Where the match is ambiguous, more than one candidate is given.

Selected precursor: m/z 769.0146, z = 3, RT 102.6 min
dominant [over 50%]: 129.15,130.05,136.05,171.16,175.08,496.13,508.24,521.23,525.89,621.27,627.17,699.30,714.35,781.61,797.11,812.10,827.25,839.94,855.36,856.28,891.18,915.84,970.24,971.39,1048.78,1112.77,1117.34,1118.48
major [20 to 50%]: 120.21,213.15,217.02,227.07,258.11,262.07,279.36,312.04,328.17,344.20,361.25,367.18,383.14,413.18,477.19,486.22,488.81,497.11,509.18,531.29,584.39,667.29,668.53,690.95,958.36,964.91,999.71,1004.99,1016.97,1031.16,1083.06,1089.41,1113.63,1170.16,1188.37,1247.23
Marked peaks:
* 175.08 = y1+ +R
* 361.25 = y2+ +W
* 508.24 = y3+ +F
* 621.27 = y4+ +L
* 855.36 = y6+ +SF
* 970.24 = y7+ +D
* 1117.34 = y8+ +F
* 839.94 = y13++
* 383.14 = b4+
* 496.13 = b5+ +L
* 627.17 = b6+ +M
* 958.36 = b9+ +SED
* 1188.37 = b11+ +TE
* 344.20 = y2-NH3+
* 971.39 = y7+ 13C
* 1118.48 = y8+ 13C
Suggested sequence: SASHLMSEDTEFDSFLFWR
Assignment confidence: very strong
Modified residues: none | Molecular formula: C104H145N25O33S | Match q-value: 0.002 | Measured neutral mass: 2304.022 Da | Order not fixed by the main ion series: S1-H4, S7-D9, T10-E11, S14-F15

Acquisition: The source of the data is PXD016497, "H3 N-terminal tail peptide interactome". The sample was taken from Xenopus laevis. Recorded for this sample: material: egg extract; extract: biotinylated H3.3 N-terminal tail peptide pull-down, streptavidin beads. Cleavage enzyme: trypsin. Instrument and fragmentation method: Orbitrap Fusion, HCD. Fragment m/z values are accurate only to about 0.5.